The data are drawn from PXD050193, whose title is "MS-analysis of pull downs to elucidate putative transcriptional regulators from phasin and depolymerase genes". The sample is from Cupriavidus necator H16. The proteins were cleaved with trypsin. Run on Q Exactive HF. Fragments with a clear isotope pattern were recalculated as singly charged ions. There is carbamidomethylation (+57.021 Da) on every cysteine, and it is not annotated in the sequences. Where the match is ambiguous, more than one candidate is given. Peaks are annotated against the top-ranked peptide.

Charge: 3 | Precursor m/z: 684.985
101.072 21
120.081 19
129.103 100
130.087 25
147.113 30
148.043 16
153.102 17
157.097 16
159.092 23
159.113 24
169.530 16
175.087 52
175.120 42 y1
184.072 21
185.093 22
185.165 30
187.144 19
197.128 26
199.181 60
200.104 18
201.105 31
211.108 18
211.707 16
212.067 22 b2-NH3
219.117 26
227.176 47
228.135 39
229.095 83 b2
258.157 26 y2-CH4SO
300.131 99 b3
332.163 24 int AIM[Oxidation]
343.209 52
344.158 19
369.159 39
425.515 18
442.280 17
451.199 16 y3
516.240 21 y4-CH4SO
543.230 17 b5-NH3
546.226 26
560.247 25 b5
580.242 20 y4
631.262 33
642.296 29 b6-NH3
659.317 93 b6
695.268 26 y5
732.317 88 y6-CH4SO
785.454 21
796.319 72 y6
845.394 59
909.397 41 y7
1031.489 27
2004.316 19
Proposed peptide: NNAIM[Oxidation]VPMASVLTDEEM[Oxidation]R
Estimated probability: 0.99
Alternative assignments: none
Modifications: oxidation on M5 and oxidation on M17
Elemental formula: C83H141N23O31S3
Backbone bonds with an ion: 10 of 17
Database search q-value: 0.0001
Protein match: C-type cytochrome (H16_A3451, Q0K652)
Protein's organism: Cupriavidus necator
Neutral mass: 2051.933 Da
Order taken from the database: I4-M5, P7-V11, E16-M17